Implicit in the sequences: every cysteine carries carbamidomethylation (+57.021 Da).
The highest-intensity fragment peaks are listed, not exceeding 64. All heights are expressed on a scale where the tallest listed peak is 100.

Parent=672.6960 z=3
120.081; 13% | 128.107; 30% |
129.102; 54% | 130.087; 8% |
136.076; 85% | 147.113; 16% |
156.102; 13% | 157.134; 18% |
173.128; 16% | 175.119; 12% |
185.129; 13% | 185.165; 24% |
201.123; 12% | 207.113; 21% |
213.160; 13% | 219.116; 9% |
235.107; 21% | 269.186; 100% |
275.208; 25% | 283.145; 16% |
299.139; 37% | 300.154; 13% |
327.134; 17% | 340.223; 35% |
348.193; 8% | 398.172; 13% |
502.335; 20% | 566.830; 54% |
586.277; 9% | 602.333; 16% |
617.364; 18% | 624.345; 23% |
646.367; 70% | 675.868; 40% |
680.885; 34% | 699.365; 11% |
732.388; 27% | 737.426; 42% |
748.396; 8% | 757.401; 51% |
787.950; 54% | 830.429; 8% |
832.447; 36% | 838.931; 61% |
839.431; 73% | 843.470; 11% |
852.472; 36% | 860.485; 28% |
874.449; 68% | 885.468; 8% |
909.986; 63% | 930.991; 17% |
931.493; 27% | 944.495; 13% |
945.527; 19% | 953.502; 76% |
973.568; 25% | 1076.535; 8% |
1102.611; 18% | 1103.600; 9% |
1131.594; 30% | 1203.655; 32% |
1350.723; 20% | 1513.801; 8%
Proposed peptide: (ac)-LLAYYFTELKDDQVKK
Probability: 99%
PTMs: acetylation on the N-terminus
Formula: C95H146N20O28
Matched intensity: 60%
From protein: Hexokinase-1 (HK1, P19367)
Location: 6-21
Precursor neutral mass: 2015.066 Da
Order not fixed by the main ion series: Q13-V14
Fragment annotation:
120.081; 13% (imm. F) | 128.107; 30% (a1) |
129.102; 54% (y1-H2O) | 130.087; 8% (y1-NH3) |
136.076; 85% (imm. Y) | 147.113; 16% (y1) |
156.102; 13% (b1) | 157.134; 18% (LA-CO internal) |
173.128; 16% (?) | 175.119; 12% (?) |
185.129; 13% (LA internal) | 185.165; 24% (?) |
201.123; 12% (?) | 207.113; 21% (AY-CO internal) |
213.160; 13% (?) | 219.116; 9% (?) |
235.107; 21% (AY internal) | 269.186; 100% (b2) |
275.208; 25% (y2) | 283.145; 16% (?) |
299.139; 37% (YY-CO internal) | 300.154; 13% (?) |
327.134; 17% (YY internal) | 340.223; 35% (b3) |
348.193; 8% (LAY internal) | 398.172; 13% (AYY internal) |
502.335; 20% (y4) | 566.830; 54% (?) |
586.277; 9% (?) | 602.333; 16% (y10(2+)) |
617.364; 18% (y5) | 624.345; 23% (?) |
646.367; 70% (?) | 675.868; 40% (y11(2+)) |
680.885; 34% (?) | 699.365; 11% (?) |
732.388; 27% (y6) | 737.426; 42% (?) |
748.396; 8% (y12-H2O(2+)) | 757.401; 51% (y12(2+)) |
787.950; 54% (?) | 830.429; 8% (?) |
832.447; 36% (?) | 838.931; 61% (y13(2+)) |
839.431; 73% (y13(2+)+i) | 843.470; 11% (?) |
852.472; 36% (?) | 860.485; 28% (y7) |
874.449; 68% (y14(2+)) | 885.468; 8% (?) |
909.986; 63% (?) | 930.991; 17% (y15(2+)) |
931.493; 27% (y15(2+)+i) | 944.495; 13% (?) |
945.527; 19% (?) | 953.502; 76% (?) |
973.568; 25% (y8) | 1076.535; 8% (?) |
1102.611; 18% (y9) | 1103.600; 9% (?) |
1131.594; 30% (?) | 1203.655; 32% (y10) |
1350.723; 20% (y11) | 1513.801; 8% (y12)

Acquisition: Source organism: Homo sapiens. Which fragmentation method? HCD.